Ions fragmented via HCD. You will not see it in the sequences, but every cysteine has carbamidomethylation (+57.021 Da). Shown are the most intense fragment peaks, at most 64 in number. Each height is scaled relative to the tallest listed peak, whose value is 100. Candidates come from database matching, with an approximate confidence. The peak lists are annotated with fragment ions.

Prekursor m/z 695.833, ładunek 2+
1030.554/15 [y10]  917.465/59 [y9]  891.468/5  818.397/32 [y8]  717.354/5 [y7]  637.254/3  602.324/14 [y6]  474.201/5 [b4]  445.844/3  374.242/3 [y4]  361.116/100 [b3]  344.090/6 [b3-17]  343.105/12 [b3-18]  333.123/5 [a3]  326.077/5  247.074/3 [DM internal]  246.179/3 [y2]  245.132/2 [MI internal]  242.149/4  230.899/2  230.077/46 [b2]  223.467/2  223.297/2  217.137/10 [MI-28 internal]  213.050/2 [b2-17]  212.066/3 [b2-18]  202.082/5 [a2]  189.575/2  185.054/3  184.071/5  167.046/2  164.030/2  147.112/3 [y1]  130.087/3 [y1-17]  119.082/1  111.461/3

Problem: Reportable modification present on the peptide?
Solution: Negative.

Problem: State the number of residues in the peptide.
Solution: Peptide length = 13 residues.

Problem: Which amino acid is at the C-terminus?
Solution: Lysine [K].

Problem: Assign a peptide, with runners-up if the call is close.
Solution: NDMIVTDNNGAVK, almost certain

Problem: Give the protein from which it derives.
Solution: TGF-beta receptor type-2 (TGFBR2, P37173), residues 34 to 46.

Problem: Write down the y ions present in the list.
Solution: y1, y2, y4, y6, y7, y8, y9 and y10.

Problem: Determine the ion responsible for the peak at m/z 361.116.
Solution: Peak at m/z 361.116, assigned b3: the first 3 residues (NDM), charge 1+.

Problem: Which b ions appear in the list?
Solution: b2, b3 and b4.